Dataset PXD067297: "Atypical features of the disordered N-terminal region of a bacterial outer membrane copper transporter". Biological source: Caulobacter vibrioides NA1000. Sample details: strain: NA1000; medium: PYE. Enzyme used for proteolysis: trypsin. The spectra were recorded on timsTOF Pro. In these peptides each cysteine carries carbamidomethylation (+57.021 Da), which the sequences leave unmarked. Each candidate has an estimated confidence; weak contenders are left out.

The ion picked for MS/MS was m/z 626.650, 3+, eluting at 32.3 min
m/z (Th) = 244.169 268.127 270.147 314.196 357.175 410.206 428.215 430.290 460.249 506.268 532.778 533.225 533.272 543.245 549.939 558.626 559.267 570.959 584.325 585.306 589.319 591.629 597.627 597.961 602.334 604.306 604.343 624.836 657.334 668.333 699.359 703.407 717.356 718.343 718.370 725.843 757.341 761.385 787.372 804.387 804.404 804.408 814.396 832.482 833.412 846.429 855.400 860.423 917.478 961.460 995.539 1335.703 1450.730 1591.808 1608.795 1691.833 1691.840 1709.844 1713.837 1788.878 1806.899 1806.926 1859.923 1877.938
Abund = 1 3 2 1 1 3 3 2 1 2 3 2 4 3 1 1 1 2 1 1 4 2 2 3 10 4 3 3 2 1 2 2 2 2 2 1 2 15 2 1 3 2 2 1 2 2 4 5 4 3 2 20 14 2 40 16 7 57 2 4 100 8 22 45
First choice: APTSADSALFLSN[+0.9840]GDVRR, near certain
Modifications: deamidation on N13 | Chemical formula: C79H128N24O29 | Calculated mass: 1876.9279 Da | Matched intensity: 79% | Bond coverage: 14 of 17 | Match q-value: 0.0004 | Source protein: TonB-dependent receptor (CCNA_02910, A0A0H3CBS1) | Position in protein: 273-290 | Observed mass: 1876.928 Da
Peak annotations:
270.147 b3
314.196 y2-NH3
357.175 b4
410.206 b5-H2O
428.215 b5
430.290 y3
532.778 y9++
543.245 b6
584.325 y5-H2O
585.306 y5-NH3
589.319 y10++
602.334 y5
624.836 y11++
699.359 y6-H2O
717.356 y6
761.385 y14++
787.372 y7-NH3
804.404 y7
814.396 b9
846.429 y16-H2O++
917.478 y8
961.460 b10
1335.703 y12
1450.730 y13
1608.795 y15
1691.833 y16-H2O
1709.844 y16
1788.878 y17-H2O
1806.899 y17
1877.938 precursor